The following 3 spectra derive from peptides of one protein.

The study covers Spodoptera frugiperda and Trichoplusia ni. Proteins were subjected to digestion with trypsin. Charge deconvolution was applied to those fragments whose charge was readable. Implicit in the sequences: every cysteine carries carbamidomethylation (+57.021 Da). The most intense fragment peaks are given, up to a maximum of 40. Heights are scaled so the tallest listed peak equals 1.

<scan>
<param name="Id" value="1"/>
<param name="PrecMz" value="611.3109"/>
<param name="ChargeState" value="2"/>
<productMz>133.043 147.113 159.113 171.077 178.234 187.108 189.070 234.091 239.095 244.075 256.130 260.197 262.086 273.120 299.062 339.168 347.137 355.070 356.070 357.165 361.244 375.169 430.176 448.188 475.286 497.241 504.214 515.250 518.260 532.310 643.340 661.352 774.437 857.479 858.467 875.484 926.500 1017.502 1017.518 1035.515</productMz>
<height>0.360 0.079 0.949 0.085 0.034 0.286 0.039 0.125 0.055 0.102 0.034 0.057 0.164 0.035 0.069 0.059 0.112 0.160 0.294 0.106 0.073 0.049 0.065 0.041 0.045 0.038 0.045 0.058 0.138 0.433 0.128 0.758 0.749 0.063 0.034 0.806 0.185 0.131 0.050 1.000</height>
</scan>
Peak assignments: 147.113 is y1 +K; 260.197 is y2 +L; 361.244 is y3 +T; 475.286 is y4 +N; 532.310 is y5 +G; 661.352 is y6 +E; 774.437 is y7 +I; 875.484 is y8 +T; 1035.515 is y9 +C; 518.260 is y9^2; 187.108 is b2 +SV; 347.137 is b3 +C; 448.188 is b4 +T; 643.340 is y6-18; 857.479 is y8-18; 858.467 is y8-17; 1017.502 is y9-18; 430.176 is b4-18; 159.113 is a2; 234.091 is CT-28 internal; 244.075 is CT-18 internal; 262.086 is CT internal; 273.120 is GNT internal; 375.169 is CTI internal; 504.214 is CTIE internal; 133.043 is Imm-C(cam)
Candidates:
#1 SVCTIEGNTLK, probability 0.99

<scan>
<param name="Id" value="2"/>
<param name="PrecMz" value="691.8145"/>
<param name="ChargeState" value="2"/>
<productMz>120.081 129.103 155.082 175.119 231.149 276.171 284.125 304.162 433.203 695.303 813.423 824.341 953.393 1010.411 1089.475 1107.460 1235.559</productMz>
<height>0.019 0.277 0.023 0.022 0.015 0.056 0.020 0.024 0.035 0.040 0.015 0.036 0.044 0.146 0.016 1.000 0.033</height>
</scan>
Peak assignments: 175.119 is y1 +R; 304.162 is y2 +E; 433.203 is y3 +E; 695.303 is y5 +FD; 824.341 is y6 +E; 953.393 is y7 +E; 1010.411 is y8 +G; 1107.460 is y9 +P; 1235.559 is y10 +K; 276.171 is b2 +FK; 155.082 is PG internal; 284.125 is PGE internal; 120.081 is Imm-F
Candidates:
#1 FKPGEEFDEER, probability 0.99

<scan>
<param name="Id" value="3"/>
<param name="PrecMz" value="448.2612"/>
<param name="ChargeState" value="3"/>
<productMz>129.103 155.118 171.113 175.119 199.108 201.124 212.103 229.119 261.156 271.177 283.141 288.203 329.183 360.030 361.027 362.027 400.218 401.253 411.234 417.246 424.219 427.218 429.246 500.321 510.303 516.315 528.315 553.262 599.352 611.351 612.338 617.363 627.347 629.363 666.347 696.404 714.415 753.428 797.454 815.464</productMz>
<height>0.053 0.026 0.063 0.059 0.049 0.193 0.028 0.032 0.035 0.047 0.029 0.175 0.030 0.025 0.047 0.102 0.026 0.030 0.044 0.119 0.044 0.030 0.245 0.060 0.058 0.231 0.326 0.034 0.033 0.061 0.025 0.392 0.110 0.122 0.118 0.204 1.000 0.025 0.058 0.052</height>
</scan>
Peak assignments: 175.119 is y1 +R; 288.203 is y2 +L; 417.246 is y3 +E; 516.315 is y4 +V; 617.363 is y5 +T; 714.415 is y6 +P; 815.464 is y7 +T; 271.177 is b3 +KAA; 429.246 is b5 +SA; 528.315 is b6 +V; 629.363 is b7 +T; 400.218 is y3-17; 599.352 is y5-18; 696.404 is y6-18; 797.454 is y7-18; 411.234 is b5-18; 510.303 is b6-18; 611.351 is b7-18; 612.338 is b7-17; 401.253 is a5; 500.321 is a6; 171.113 is AV internal; 199.108 is TP internal; 201.124 is VT internal; 229.119 is VE internal; 329.183 is ASAV internal; 427.218 is PTVE internal
Candidates:
#1 KAASAVTPTVELR, probability 0.99

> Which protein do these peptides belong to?
Fatty acid-binding protein, muscle (LOC113493519, A0A7E5VGA5, Trichoplusia ni).

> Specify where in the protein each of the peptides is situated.
KAASAVTPTVELR (31-43), FKPGEEFDEER (64-74), SVCTIEGNTLK (82-92).

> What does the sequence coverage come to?
27% of the sequence (35 out of 132 residues).